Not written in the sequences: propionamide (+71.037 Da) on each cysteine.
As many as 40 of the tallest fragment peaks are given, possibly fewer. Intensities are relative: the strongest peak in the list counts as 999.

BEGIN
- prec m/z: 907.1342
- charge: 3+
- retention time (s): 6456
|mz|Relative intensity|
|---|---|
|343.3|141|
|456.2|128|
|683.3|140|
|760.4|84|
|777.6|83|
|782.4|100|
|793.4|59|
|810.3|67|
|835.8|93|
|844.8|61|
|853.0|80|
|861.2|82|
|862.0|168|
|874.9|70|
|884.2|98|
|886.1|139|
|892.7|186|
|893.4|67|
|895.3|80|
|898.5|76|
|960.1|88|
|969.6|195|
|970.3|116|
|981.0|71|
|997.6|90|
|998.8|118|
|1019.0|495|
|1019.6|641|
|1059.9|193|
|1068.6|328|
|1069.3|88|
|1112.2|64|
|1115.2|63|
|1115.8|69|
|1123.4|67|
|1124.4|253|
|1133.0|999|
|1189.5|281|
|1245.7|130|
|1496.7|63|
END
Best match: NDLIQVVESPAGTGHEAQIDGLSIAGK, 0.90
Mods: none | Molecular formula: C116H191N33O42 | Monoisotopic mass: 2718.3824 Da | Explained intensity: 53% | Bond coverage: 11 of 26 | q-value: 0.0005 | From protein: Penicillin-binding transpeptidase domain-containing protein (CPZ25_003770, A0A4P9CDA2) | Neutral mass: 2718.381 Da | Order not shown by the fragments: N1-D2, E8-S9, P10-A11, T13-I19, D20-L22, S23-K27
Annotated peaks: b3 at 343.3; b4 at 456.2; b6 at 683.3; y8 at 760.4; y16(2+) at 777.6; b7 at 782.4; y24(3+) at 793.4; y18(2+) at 861.2; y20(2+) at 969.6; y21(2+) at 1019.0; y22(2+) at 1068.6; b22(2+) at 1123.4; y23(2+) at 1133.0; y24(2+) at 1189.5; y25(2+) at 1245.7; y15 at 1496.7

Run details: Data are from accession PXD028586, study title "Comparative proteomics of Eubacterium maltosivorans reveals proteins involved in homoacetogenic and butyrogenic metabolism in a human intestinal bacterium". organism=Eubacterium maltosivorans. Conditions of this sample: material: cells; time: late exponential phase. The proteins had been digested by trypsin. For these measurements the instrument was LTQ Orbitrap and fragmentation was done by CID. Fragment masses are of low resolution, good to about 0.5 m/z.